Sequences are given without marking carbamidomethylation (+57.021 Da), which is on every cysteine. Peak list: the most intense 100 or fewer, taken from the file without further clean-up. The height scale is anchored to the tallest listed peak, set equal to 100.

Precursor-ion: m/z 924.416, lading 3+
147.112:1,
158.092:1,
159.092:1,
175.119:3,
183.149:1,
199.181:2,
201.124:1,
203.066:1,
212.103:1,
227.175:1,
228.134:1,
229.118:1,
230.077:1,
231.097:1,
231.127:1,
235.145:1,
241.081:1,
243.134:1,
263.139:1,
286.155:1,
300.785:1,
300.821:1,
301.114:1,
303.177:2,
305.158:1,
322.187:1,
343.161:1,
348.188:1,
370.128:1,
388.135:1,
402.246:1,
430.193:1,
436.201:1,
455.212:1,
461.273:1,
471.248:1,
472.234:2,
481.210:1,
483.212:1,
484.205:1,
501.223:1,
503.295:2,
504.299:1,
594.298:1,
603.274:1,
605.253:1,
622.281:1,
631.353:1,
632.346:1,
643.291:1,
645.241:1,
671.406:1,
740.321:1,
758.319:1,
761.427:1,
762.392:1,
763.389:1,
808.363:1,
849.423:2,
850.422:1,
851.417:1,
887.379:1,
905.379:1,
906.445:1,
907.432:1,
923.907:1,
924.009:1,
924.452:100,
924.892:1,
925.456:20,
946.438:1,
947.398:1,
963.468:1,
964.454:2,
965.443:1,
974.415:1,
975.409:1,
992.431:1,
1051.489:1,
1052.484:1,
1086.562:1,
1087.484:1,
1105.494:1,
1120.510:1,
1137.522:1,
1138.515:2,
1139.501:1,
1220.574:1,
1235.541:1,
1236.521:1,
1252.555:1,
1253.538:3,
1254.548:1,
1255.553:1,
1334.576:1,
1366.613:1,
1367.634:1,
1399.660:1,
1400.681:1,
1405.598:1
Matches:
1. LLEDGDDFSLNDALDSSN[Deamidated]SMQTVQR [98%]
Formula: C113H179N31O48S
Monoisotopic mass: 2770.2239 Da
Explained intensity: 22%
Bonds covered: 20 of 24
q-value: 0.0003
Source protein: Keratin, type I cytoskeletal 18 (Krt18, Q5BJY9)
Species: Rattus norvegicus
Fragment ions: 1253.54 = y11 | 175.12 = y1 | 1138.52 = y10 | 849.42 = y7 | 964.45 = y8 | 503.30 = y4 | 199.18 = a2 | 303.18 = y2 | 1254.55 = y11 13C | 631.35 = y5 | 286.16 = y2-NH3 | 1051.49 = y9 | 227.18 = b2 | 762.39 = y6 | 402.25 = y3 | 850.42 = y7 13C | 230.08 = internal ND | 1052.48 = y9 13C | 1366.61 = y12 | 974.42 = b9-H2O | 763.39 = y6 13C | 1235.54 = y11-H2O | 905.38 = b8 | 1105.49 = b10 | 301.11 = internal NDA | 1236.52 = y11-NH3 | 1334.58 = b12 | 430.19 = internal SLND | 1255.55 = y11 13C2 | 758.32 = b7 | 992.43 = b9 | 1405.60 = b13 | 243.13 = internal LE | 201.12 = internal SL | 228.13 = internal LN | 158.09 = y1-NH3 | 740.32 = b7-H2O | 1120.51 = y10-H2O | 504.30 = y4 13C | 471.25 = b4 | 975.41 = b9-H2O 13C | 946.44 = y8-H2O | 643.29 = b6 | 887.38 = b8-H2O | 229.12 = internal LD | 203.07 = internal DS | 343.16 = internal LND | 1087.48 = b10-H2O

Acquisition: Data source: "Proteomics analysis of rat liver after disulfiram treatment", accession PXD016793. Sampled organism(s): Rattus norvegicus. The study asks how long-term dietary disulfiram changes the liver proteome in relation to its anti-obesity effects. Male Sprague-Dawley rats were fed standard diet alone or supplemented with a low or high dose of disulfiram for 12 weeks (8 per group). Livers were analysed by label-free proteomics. The sample: strain: Sprague-Dawley; material: liver; treatment: disulfiram; dose: 100 mg/kg body weight; medium: standard diet; time: 12 weeks. The digesting enzyme was trypsin. The spectra come from Q Exactive, and fragmentation was by HCD.